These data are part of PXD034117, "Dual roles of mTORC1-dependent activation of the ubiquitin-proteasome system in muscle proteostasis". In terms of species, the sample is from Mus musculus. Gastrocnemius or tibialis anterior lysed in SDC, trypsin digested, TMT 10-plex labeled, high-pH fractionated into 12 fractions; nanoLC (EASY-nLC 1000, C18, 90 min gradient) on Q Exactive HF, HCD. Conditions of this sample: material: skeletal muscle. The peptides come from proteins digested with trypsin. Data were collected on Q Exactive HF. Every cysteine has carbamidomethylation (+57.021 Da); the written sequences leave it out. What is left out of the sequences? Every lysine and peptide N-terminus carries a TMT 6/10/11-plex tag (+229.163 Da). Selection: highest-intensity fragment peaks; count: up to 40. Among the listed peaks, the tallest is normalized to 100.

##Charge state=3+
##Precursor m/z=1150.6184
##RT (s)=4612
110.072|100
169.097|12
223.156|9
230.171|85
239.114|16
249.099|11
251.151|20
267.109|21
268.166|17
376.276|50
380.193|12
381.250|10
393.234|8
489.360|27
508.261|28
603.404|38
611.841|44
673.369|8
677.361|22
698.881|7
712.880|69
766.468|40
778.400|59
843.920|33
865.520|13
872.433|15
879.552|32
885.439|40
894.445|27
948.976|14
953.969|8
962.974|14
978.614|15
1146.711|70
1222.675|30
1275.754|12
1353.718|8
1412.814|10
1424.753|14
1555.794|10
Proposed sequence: YDKIEDMAMMTHLHEPAVLYNLK
Assignment confidence: 99%
Mods: only the fixed ones
Molecular formula: C147[13C]12H252N33[15N]3O42S3
Theoretical neutral mass: 3448.8166 Da
Precursor mass error: +4.9 ppm
Backbone bonds with an ion: 18 of 22
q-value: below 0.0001
Ions assigned: y1 376.276; y2 489.360; y3 603.404; y4 766.468; y5 879.552; y8 1146.711; y9 1275.754; y10 1412.814; b1 393.234; b2 508.261; b3 865.520; b6 1222.675; b6^2 611.841; b7 1353.718; b7^2 677.361; b8 1424.753; b8^2 712.880; b9 1555.794; b9^2 778.400; b10^2 843.920; b11^2 894.445; b12^2 962.974; b11-H2O^2 885.439; b12-H2O^2 953.969; PA internal 169.097; HL-CO internal 223.156; TH internal 239.114; HE-H2O internal 249.099; HL internal 251.151; HE internal 267.109; PAV internal 268.166; LHE internal 380.193; PAVL internal 381.250; H immonium 110.072; tag ion 230.171